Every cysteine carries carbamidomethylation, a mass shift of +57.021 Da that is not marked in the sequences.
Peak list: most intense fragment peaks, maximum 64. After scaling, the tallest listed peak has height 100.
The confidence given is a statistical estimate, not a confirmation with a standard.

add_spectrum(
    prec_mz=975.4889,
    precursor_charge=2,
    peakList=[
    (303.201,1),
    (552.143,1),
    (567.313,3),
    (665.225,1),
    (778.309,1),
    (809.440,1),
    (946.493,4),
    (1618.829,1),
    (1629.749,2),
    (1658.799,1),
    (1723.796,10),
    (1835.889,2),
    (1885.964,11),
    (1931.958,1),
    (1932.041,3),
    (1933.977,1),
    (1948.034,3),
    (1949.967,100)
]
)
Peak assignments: [(303.201, "y_3"), (567.313, "y_5"), (778.309, "b_6"), (809.440, "y_7"), (946.493, "y_8"), (1629.749, "b_13-H2O"), (1723.796, "y_14"), (1949.967, "precursor")]
ID: IICM[+15.9949]EDLIHEIYTVGK - 0.90
Intensity explained: 82% | Bonds covered: 6 of 15 | Protein: Large ribosomal subunit protein uL30 (Rpl7, P14148) | Taxon: Mus musculus | Observed mass: 1948.963 Da | Order taken from the database: C3-D6, E10-I11, Y12-T13, V14-K16

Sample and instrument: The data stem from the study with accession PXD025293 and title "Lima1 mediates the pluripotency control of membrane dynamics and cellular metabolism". The biological material was derived from Mus musculus. Sample conditions: treatment: proximity-dependent biotinylation of Lima1 interactors; extract: anti-biotin antibody enrichment of biotinylated peptides. The protein sample was treated with trypsin for digestion. Spectra were acquired on timsTOF Pro. Processing: isotope clusters collapsed and converted to charge 1; other peaks left as measured.